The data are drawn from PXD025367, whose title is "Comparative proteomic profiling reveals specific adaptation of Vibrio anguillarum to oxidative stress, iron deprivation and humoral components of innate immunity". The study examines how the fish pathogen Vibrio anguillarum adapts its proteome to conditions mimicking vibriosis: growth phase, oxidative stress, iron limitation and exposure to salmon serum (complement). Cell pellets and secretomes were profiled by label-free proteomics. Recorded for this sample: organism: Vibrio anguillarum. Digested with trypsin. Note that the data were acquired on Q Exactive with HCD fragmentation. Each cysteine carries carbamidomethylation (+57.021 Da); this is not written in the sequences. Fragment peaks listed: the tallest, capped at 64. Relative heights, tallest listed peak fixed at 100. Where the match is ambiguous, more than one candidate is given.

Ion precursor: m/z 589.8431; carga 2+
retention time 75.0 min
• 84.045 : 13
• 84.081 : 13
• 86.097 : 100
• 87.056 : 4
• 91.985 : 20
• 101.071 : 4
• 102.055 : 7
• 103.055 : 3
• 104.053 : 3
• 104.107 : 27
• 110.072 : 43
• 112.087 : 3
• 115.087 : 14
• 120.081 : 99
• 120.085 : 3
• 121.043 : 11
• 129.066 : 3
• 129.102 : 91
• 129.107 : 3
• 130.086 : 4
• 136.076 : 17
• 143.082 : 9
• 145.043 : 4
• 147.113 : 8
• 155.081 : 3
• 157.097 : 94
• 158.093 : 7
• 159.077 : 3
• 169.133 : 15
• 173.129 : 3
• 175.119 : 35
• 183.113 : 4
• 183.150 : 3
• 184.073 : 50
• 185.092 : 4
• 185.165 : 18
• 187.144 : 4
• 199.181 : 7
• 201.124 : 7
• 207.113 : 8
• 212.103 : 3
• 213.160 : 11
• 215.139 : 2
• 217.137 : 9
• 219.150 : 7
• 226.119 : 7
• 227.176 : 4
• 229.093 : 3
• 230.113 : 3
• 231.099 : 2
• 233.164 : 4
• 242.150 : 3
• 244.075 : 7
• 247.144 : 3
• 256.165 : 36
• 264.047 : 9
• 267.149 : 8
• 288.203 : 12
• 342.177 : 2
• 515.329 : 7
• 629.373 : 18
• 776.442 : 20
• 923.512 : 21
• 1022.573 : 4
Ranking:
#1 [+43.0058]-LVFFNNLLR: fairly high
Elemental formula: C56H87N15O13 | Monoisotopic mass: 1177.6608 Da | Intensity explained: 59% | Cleavages seen: 7 of 8 | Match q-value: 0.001 | Neutral mass: 1177.672 Da | Order not shown by the fragments: N6-L7
Peak identities: 86.097 = imm. L/I; 120.081 = imm. F; 157.097 = b1; 129.102 = a1; 256.165 = b2; 175.119 = y1; 923.512 = y7; 776.442 = y6; 629.373 = y5; 288.203 = y2; 515.329 = y4; 219.150 = VF-CO internal; 158.093 = y1-NH3; 199.181 = LL-CO internal; 227.176 = LL internal; 87.056 = imm. N; 1022.573 = y8; 112.087 = imm. R-NH3; 247.144 = VF internal; 229.093 = NN internal; 342.177 = NNL internal